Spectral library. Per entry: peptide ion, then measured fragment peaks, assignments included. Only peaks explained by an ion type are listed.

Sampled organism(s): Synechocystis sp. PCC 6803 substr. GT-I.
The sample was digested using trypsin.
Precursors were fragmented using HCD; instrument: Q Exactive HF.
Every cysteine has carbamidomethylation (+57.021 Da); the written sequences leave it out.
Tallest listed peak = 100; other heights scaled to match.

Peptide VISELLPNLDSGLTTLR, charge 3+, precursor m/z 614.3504
175.119; 33 [y1]
183.113; 4 [int IS-H2O]
183.149; 12 [int LP-CO]
185.165; 100 [a2]
201.124; 13 [int IS]
211.145; 4 [int LP]
212.103; 49 [int PN]
213.160; 36 [b2]
215.140; 12 [int LT]
217.082; 53 [int SE]
229.119; 15 [int LD]
243.134; 17 [int EL]
288.203; 12 [y2]
312.155; 11 [int ISE-H2O]
325.186; 20 [int LPN]
330.166; 70 [int ISE]
389.251; 12 [y3]
411.225; 11 [b4-H2O]
429.234; 25 [b4]
440.214; 38 [int PNLD]
443.251; 29 [int ISEL]
490.298; 77 [y4]
514.324; 8 [a5]
524.309; 17 [b5-H2O]
542.318; 41 [b5]
584.820; 10 [y11-H2O^2]
585.315; 11 [y11-NH3^2]
593.826; 39 [y11^2]
603.383; 21 [y5]
637.393; 10 [b6-H2O]
655.403; 24 [b6]
660.404; 53 [y6]
747.437; 89 [y7]
844.453; 11 [y8-H2O]
862.464; 96 [y8]
866.497; 7 [b8]
975.547; 23 [y9]
1072.572; 4 [y10-NH3]
1089.589; 12 [y10]
1168.631; 12 [y11-H2O]
1169.625; 14 [y11-NH3]
1186.643; 46 [y11]
Probability: 99%

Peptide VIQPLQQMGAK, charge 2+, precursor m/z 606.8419
84.045; 29 [immonium Q-NH3]
84.081; 2 [immonium K-NH3]
86.097; 36 [immonium L/I]
101.071; 50 [immonium Q]
129.102; 8 [y1-H2O]
130.086; 2 [y1-NH3]
147.113; 3 [y1]
183.150; 3 [int PL-CO]
185.165; 56 [a2]
211.145; 3 [int PL]
213.160; 28 [b2]
242.150; 12 [int IQ]
275.171; 7 [y3]
339.203; 6 [int IQP]
341.218; 15 [b3]
406.212; 8 [y4]
436.737; 8 [y8^2]
467.261; 7 [int QPLQ]
534.272; 12 [y5]
557.313; 2 [y10^2]
645.304; 3 [y6-NH3]
662.328; 9 [y6]
775.411; 6 [y7]
855.438; 2 [y8-NH3]
872.467; 100 [y8]
983.502; 18 [y9-NH3]
1000.525; 7 [y9]
Probability: 99%